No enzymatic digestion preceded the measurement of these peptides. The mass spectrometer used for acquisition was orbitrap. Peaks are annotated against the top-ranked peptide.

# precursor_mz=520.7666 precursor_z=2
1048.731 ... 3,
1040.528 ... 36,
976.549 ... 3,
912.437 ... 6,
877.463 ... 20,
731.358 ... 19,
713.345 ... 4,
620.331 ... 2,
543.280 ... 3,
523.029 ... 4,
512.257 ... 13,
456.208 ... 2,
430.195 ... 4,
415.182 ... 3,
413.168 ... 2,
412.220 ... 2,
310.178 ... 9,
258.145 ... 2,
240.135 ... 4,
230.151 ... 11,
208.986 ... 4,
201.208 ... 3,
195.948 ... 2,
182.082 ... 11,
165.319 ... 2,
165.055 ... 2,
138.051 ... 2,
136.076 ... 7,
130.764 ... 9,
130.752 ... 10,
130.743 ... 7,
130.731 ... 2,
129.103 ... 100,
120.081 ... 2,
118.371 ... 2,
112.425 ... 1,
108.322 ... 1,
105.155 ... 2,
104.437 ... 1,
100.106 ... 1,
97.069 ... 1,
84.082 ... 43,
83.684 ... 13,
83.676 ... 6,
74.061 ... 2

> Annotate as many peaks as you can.
182.08 = y1 +Y | 310.18 = y2 +K | 912.44 = y8 | 258.15 = b2 +KE | 430.20 = b4 +GD | 543.28 = b5 +L | 731.36 = b7 +ST | 240.14 = b2-H2O | 413.17 = b4-NH3 | 713.35 = b7-H2O | 230.15 = a2 | 512.26 = parent-NH3++ | 1040.53 = parent | 415.18 = internal-EGDL | 74.06 = imm T | 84.08 = imm K-NH3 | 136.08 = imm Y

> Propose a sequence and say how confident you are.
- KEGDLSTKY, 0.99